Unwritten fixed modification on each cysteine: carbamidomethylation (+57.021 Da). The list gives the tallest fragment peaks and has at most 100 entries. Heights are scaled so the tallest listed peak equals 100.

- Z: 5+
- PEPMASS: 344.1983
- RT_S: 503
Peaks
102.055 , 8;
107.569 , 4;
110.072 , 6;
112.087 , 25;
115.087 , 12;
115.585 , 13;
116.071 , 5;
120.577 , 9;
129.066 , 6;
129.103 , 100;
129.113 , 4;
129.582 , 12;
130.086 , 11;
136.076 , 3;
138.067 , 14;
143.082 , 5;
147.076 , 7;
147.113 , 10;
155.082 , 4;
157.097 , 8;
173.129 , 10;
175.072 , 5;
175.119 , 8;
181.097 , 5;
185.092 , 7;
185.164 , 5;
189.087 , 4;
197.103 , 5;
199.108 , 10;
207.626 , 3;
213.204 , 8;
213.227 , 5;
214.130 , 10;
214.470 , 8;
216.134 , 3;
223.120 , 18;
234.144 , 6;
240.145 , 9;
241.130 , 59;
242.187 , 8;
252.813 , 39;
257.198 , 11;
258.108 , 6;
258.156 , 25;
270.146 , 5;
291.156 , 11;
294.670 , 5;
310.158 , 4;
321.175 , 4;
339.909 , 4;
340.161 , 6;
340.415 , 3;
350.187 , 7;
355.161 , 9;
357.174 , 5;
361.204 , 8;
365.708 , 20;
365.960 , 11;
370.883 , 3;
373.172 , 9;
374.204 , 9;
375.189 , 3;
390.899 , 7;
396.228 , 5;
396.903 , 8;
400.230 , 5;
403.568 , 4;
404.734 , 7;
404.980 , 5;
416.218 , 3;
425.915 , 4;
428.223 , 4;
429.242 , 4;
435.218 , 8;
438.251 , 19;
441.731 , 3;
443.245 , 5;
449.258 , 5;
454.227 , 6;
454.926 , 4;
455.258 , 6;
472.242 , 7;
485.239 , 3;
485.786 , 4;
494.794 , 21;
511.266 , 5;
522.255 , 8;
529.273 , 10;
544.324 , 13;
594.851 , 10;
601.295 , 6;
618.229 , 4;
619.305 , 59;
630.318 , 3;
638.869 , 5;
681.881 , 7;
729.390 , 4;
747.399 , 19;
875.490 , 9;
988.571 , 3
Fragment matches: y1 +K = 147.11 | y2 +S = 234.14 | y3 +S = 321.18 | y5 +GG = 435.22 | y6 +S = 522.26 | y7 +P = 619.31 | y7^2+ = 310.16 | y8 +K = 747.40 | y8^2+ = 374.20 | y9 +K = 875.49 | y9^2+ = 438.25 | y10 +I = 988.57 | y10^2+ = 494.79 | y11^2+ +V = 544.32 | y12^2+ +T = 594.85 | y12^3+ = 396.90 | y13^3+ +S = 425.92 | y14^2+ +S = 681.88 | y14^3+ = 454.93 | b2 +TR = 258.16 | b2^2+ = 129.58 | b5 +PSS = 529.27 | b6 +T = 630.32 | b7 +V = 729.39 | b9^2+ +IK = 485.79 | y1-18 = 129.10 | y1-17 = 130.09 | y2-18 = 216.13 | y7-18 = 601.30 | y9-18^2+ = 429.24 | b2-18 = 240.15 | b2-17 = 241.13 | b2-18^2+ = 120.58 | b5-18 = 511.27 | internal PSST = 373.17 | internal SSTV = 375.19 | internal RPSS = 428.22 | internal PSSTV = 472.24 | Imm-R-17 = 112.09 | Imm-R = 129.11 | y14^3+ iso1 = 455.26
Sequence: TRPSSTVIKKPSGGSSK
Confidence in the match: 99%
Mods: none
Elemental formula: C72H129N23O25
Precursor mass error: +1.2 ppm
Backbone bonds with an ion: 14 of 16
Source protein: Heterochromatin protein 1-binding protein 3 (HP1BP3, Q5SSJ5)
Location: 509-525
Species: Homo sapiens
Observed mass: 1715.955 Da

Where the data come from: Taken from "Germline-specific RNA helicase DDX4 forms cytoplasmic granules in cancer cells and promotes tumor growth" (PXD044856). The sample analysed here came from Homo sapiens. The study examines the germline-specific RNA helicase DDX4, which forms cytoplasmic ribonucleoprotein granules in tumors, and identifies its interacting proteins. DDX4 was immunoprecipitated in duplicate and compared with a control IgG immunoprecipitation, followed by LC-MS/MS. Sample conditions: treatment: anti-DDX4 immunoprecipitation; extract: immunoprecipitate. Digestion enzyme: trypsin. Run on LTQ Orbitrap Elite, fragmented with HCD.